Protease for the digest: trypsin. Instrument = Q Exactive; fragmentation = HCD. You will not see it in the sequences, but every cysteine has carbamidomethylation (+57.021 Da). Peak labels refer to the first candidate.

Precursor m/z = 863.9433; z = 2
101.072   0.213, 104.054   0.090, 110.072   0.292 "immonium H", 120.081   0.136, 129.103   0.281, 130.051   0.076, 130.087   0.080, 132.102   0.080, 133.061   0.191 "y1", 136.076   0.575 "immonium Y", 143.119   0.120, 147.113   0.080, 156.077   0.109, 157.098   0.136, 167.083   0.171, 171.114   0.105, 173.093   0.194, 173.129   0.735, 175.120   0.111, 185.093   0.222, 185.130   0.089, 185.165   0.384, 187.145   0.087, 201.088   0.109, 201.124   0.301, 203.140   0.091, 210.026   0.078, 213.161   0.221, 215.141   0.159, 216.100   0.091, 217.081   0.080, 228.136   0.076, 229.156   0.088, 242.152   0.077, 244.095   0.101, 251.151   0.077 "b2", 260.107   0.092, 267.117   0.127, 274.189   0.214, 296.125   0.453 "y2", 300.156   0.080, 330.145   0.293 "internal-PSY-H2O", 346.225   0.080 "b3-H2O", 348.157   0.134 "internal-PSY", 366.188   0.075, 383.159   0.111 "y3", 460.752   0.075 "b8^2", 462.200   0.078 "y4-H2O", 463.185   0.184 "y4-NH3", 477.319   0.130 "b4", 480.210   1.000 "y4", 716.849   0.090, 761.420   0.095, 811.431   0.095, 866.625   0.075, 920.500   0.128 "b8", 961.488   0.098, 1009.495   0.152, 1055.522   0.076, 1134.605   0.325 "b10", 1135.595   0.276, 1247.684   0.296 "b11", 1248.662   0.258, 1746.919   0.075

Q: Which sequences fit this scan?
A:
1. HILINNNTVDIPSYN (99%)

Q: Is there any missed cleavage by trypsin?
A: There are none.

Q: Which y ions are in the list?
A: y1, y2, y3 and y4.

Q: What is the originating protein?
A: Small ribosomal subunit protein uS4c (rps4, P06358), residues 116 to 130.